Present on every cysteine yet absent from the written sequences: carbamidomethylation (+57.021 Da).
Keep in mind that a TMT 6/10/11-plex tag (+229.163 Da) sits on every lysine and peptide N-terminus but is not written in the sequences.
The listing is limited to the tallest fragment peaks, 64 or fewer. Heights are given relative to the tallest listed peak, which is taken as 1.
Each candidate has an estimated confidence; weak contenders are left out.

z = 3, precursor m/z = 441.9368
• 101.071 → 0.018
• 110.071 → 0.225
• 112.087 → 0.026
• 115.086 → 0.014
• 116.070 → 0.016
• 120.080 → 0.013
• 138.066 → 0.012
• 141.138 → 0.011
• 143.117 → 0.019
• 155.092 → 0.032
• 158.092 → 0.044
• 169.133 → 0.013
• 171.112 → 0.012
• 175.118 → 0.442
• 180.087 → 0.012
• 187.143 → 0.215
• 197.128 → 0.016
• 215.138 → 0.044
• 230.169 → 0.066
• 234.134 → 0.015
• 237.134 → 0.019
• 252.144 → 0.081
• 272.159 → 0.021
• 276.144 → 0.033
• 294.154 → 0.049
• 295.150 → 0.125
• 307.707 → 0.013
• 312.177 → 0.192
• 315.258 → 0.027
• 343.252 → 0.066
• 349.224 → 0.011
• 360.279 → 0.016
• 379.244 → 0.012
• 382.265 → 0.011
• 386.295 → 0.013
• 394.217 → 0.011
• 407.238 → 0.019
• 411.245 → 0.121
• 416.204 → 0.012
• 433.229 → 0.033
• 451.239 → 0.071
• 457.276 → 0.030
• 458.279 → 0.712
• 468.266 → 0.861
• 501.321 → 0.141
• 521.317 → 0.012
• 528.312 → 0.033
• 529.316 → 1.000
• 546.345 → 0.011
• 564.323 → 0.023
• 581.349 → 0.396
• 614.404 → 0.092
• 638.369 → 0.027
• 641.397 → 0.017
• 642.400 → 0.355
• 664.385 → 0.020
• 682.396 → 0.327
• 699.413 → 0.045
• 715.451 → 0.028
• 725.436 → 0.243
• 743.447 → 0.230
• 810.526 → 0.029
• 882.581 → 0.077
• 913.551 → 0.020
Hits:
* LDAITLGVHR (prob. 99%)
PTMs: only the fixed ones | Formula: C56[13C]4H103N16[15N]O16 | Monoisotopic mass: 1322.7873 Da | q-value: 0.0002 | Observed mass: 1322.789 Da | Stretches of unproven order: none
Assignments: Imm-H (110.071); Imm-R-NH3 (112.087); int(LG-CO) (143.117); y1-NH3 (158.092); int(LG) (171.112); y1 (175.118); int(IT-CO) (187.143); int(IT-H2O) (197.128); int(IT) (215.138); cleaved tag (230.169); int(VH) (237.134); int(TLG) (272.159); int(GVH) (294.154); y2-NH3 (295.150); y2 (312.177); a1 (315.258); b1 (343.252); y3-NH3 (394.217); int(LGVH) (407.238); y3 (411.245); y4-NH3 (451.239); b2 (458.279); y4 (468.266); a3 (501.321); b3 (529.316); y5-NH3 (564.323); y5 (581.349); a4 (614.404); b4 (642.400); y6-H2O (664.385); y6 (682.396); a5 (715.451); b5-H2O (725.436); b5 (743.447); b7 (913.551)

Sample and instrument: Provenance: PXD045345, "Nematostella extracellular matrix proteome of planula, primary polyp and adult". The sample derives from Nematostella vectensis. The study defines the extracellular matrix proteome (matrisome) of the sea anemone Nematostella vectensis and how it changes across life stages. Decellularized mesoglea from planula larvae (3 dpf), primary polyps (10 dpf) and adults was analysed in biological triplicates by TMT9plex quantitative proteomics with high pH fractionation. Conditions of this sample: material: decellularized mesoglea (extracellular matrix). Protein digestion was performed with trypsin. Analysis was carried out on Q Exactive.